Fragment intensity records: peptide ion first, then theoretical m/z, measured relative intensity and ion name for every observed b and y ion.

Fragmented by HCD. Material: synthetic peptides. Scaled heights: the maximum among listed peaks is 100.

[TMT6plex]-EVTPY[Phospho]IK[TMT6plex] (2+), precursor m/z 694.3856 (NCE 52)
[
359.213 -> I=100.0 (b1)
376.276 -> I=26.0 (y1)
458.281 -> I=28.0 (b2)
489.360 -> I=10.0 (y2)
559.329 -> I=11.0 (b3)
732.389 -> I=2.0 (y3)
829.442 -> I=3.0 (y4)
]

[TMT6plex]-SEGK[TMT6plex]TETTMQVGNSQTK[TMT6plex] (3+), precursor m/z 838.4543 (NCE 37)
[
317.202 -> I=8.0 (b1)
376.276 -> I=36.0 (y1)
430.766 -> I=3.0 (b4²⁺)
446.245 -> I=14.0 (b2)
477.323 -> I=35.0 (y2)
481.290 -> I=4.0 (b5²⁺)
545.811 -> I=23.0 (b6²⁺)
596.335 -> I=27.0 (b7²⁺)
605.382 -> I=17.0 (y3)
646.859 -> I=48.0 (b8²⁺)
692.414 -> I=26.0 (y4)
712.374 -> I=45.0 (y11²⁺)
776.408 -> I=100.0 (b10²⁺)
776.896 -> I=62.0 (y12²⁺)
806.457 -> I=18.0 (y5)
825.942 -> I=24.0 (b11²⁺)
854.453 -> I=14.0 (b12²⁺)
860.524 -> I=4.0 (b4)
863.478 -> I=73.0 (y6)
911.474 -> I=14.0 (b13²⁺)
954.990 -> I=6.0 (b14²⁺)
961.572 -> I=3.0 (b5)
962.547 -> I=32.0 (y7)
1019.020 -> I=4.0 (b15²⁺)
1034.559 -> I=5.0 (y15²⁺)
1069.544 -> I=2.0 (b16²⁺)
1090.605 -> I=18.0 (y8)
1099.080 -> I=3.0 (y16²⁺)
1191.662 -> I=5.0 (b7)
1221.646 -> I=7.0 (y9)
1292.710 -> I=5.0 (b8)
1322.694 -> I=7.0 (y10)
1423.750 -> I=10.0 (b9)
1551.809 -> I=6.0 (b10)
1552.784 -> I=5.0 (y12)
]

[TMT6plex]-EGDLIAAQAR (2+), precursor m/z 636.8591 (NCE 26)
[
175.119 -> I=53.0 (y1)
246.156 -> I=6.0 (y2)
359.213 -> I=28.0 (b1)
374.215 -> I=5.0 (y3)
416.234 -> I=5.0 (b2)
445.252 -> I=7.0 (y4)
516.289 -> I=14.0 (y5)
531.261 -> I=100.0 (b3)
629.373 -> I=18.0 (y6)
644.345 -> I=24.0 (b4)
742.457 -> I=90.0 (y7)
757.429 -> I=39.0 (b5)
828.466 -> I=34.0 (b6)
857.484 -> I=5.0 (y8)
899.504 -> I=26.0 (b7)
914.505 -> I=32.0 (y9)
1027.562 -> I=23.0 (b8)
1098.599 -> I=23.0 (b9)
]

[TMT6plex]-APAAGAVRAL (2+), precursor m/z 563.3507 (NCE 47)
[
132.102 -> I=12.0 (y1)
203.139 -> I=10.0 (y2)
301.207 -> I=100.0 (b1)
359.240 -> I=15.0 (y3)
398.260 -> I=8.0 (b2)
413.251 -> I=3.0 (y9²⁺)
458.309 -> I=7.0 (y4)
462.285 -> I=7.0 (b8²⁺)
469.297 -> I=37.0 (b3)
529.346 -> I=4.0 (y5)
540.334 -> I=20.0 (b4)
586.367 -> I=16.0 (y6)
597.356 -> I=86.0 (b5)
657.404 -> I=18.0 (y7)
668.393 -> I=69.0 (b6)
728.441 -> I=20.0 (y8)
767.461 -> I=9.0 (b7)
825.494 -> I=59.0 (y9)
]

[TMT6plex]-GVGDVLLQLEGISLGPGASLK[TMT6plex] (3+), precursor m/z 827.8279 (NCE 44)
[
287.192 -> I=4.0 (b1)
376.276 -> I=44.0 (y1)
386.260 -> I=7.0 (b2)
401.255 -> I=2.0 (y6²⁺)
443.282 -> I=1.0 (b3)
489.360 -> I=18.0 (y2)
558.308 -> I=77.0 (b4)
576.392 -> I=23.0 (y3)
647.429 -> I=9.0 (y4)
657.377 -> I=80.0 (b5)
704.450 -> I=13.0 (y5)
770.461 -> I=100.0 (b6)
801.503 -> I=27.0 (y6)
858.525 -> I=22.0 (y7)
883.545 -> I=40.0 (b7)
971.609 -> I=4.0 (y8)
1011.604 -> I=29.0 (b8)
1058.641 -> I=5.0 (y9)
1124.688 -> I=4.0 (b9)
1228.746 -> I=1.0 (y11)
1253.730 -> I=4.0 (b10)
1310.752 -> I=3.0 (b11)
]

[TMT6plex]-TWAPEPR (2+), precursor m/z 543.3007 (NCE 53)
[
175.119 -> I=94.0 (y1)
272.172 -> I=100.0 (y2)
331.218 -> I=61.0 (b1)
498.267 -> I=5.0 (y4)
517.297 -> I=38.0 (b2)
569.304 -> I=3.0 (y5)
588.334 -> I=24.0 (b3)
755.383 -> I=1.0 (y6)
]

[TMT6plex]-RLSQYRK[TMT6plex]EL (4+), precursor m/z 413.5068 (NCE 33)
[
132.102 -> I=28.4 (y1)
193.639 -> I=63.5 (b1²⁺)
250.181 -> I=12.2 (b2²⁺)
293.697 -> I=10.8 (b3²⁺)
345.208 -> I=31.1 (b6³⁺)
357.727 -> I=66.2 (b4²⁺)
387.755 -> I=16.2 (y4²⁺)
439.258 -> I=56.7 (b5²⁺)
469.287 -> I=100.0 (y5²⁺)
507.309 -> I=4.1 (b8³⁺)
517.309 -> I=8.1 (b6²⁺)
533.316 -> I=63.5 (y6²⁺)
576.832 -> I=71.6 (y7²⁺)
586.387 -> I=5.4 (b3)
618.402 -> I=21.6 (y3)
633.374 -> I=27.0 (y8²⁺)
]